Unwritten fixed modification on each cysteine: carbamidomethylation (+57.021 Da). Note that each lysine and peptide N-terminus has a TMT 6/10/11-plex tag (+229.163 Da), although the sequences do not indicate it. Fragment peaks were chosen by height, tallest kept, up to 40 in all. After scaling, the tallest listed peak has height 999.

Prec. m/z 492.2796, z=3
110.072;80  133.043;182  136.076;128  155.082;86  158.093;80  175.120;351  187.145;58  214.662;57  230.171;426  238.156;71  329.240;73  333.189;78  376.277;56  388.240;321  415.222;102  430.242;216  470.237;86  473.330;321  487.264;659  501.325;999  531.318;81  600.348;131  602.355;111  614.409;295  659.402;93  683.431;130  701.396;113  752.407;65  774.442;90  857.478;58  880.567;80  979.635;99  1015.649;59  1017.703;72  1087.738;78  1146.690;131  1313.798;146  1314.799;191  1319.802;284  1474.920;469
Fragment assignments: b3 501.325 | y5 487.264 | intact tag 230.171 | y1 175.120 | b2 388.240 | a3 473.330 | b4 614.409 | y4 430.242 | immonium C(cam) 133.043 | y6 600.348 | y7 701.396 | b5 774.442 | y5-NH3 470.237 | internal GP 155.082 | y1-NH3 158.093 | y3 333.189 | b6-H2O 857.478
Peptide call: TGIICTIGPASR - 99%
PTMs: only the fixed ones; Molecular formula: C60[13C]4H112N17[15N]O19S; Calculated mass: 1473.8176 Da; Mass error: -0.5 ppm; Explained intensity: 62%; Protein's organism: Homo sapiens; Neutral mass: 1473.817 Da; Peptide ends: one end was not made by the enzyme; Stretches of unproven order: T1-G2, A10-S11

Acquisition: Species: Homo sapiens. Experimental condition: strain: iPSC line with NKX2-1 GFP and SFTPC tdTomato reporters; material: iPSC-derived alveolar epithelial type 2 cells; genotype: doxycycline-inducible KRAS G12D in AAVS1; extract: whole proteome; tmt mix: doxycycline vs vehicle. Cleavage enzyme: trypsin. For these measurements the instrument was Q Exactive HF-X. The software merged each recognised isotope cluster into one peak at charge 1.